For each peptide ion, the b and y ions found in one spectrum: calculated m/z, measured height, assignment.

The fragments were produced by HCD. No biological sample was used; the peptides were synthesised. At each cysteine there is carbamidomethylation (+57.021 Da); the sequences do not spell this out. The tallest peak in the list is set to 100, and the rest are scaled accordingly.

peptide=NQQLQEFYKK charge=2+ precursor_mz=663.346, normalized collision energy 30
1083.583;100 <y_8>
1051.484;4 <b_8>
955.525;88 <y_7>
888.421;3 <b_7>
842.441;59 <y_6>
741.353;5 <b_6>
714.382;31 <y_5>
612.310;4 <b_5>
606.325;18 <y_9 2+>
585.340;27 <y_4>
542.295;5 <y_8 2+>
484.251;20 <b_4>
438.271;23 <y_3>
371.167;51 <b_3>
275.208;27 <y_2>
243.109;84 <b_2>
147.113;27 <y_1>

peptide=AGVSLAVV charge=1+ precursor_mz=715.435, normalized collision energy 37
598.356;3 <b_7>
499.287;45 <b_6>
428.250;64 <b_5>
315.166;100 <b_4>
288.192;5 <y_3>
228.134;91 <b_3>
217.155;46 <y_2>
129.066;18 <b_2>
118.086;4 <y_1>

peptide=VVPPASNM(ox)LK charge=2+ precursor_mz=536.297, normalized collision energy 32
873.450;12 <y_8>
776.397;17 <y_7>
679.344;4 <y_6>
608.307;1 <y_5>
437.229;100 <y_8 2+>
388.702;25 <y_7 2+>
199.144;6 <b_2>
147.113;3 <y_1>

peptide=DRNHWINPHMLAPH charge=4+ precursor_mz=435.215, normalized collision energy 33
936.443;6 <b_7>
822.401;2 <b_6>
802.403;4 <y_7>
743.362;2 <b_12 2+>
709.316;3 <b_5>
707.844;2 <b_11 2+>
705.350;3 <y_6>
651.301;5 <b_10 2+>
608.308;3 <y_10 2+>
585.781;15 <b_9 2+>
568.291;13 <y_5>
523.237;45 <b_4>
517.252;15 <b_8 2+>
515.269;5 <y_9 2+>
495.910;1 <b_12 3+>
472.231;4 <b_11 3+>
468.725;42 <b_7 2+>
458.727;4 <y_8 2+>
437.251;11 <y_4>
434.537;6 <b_10 3+>
411.704;8 <b_6 2+>
401.705;19 <y_7 2+>
390.857;9 <b_9 3+>
386.178;11 <b_3>
355.162;22 <b_5 2+>
353.179;17 <y_6 2+>
324.167;12 <y_3>
284.649;1 <y_5 2+>
272.135;5 <b_2>
262.122;8 <b_4 2+>
253.130;59 <y_2>
156.077;100 <y_1>

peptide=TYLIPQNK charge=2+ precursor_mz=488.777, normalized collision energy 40
599.351;14 <y_5>
486.267;100 <y_4>
389.214;12 <y_3>
378.202;10 <b_3>
265.118;59 <b_2>
261.156;52 <y_2>
147.113;88 <y_1>

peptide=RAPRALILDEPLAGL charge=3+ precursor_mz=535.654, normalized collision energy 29
1006.616;1 <b_9>
737.430;49 <b_14 2+>
708.920;96 <b_13 2+>
673.401;100 <b_12 2+>
616.859;16 <b_11 2+>
568.333;84 <b_10 2+>
503.811;38 <b_9 2+>
470.297;3 <y_5>
446.298;3 <b_8 2+>
389.756;2 <b_7 2+>
260.160;12 <y_3>
228.146;1 <b_2>
189.123;43 <y_2>
132.102;24 <y_1>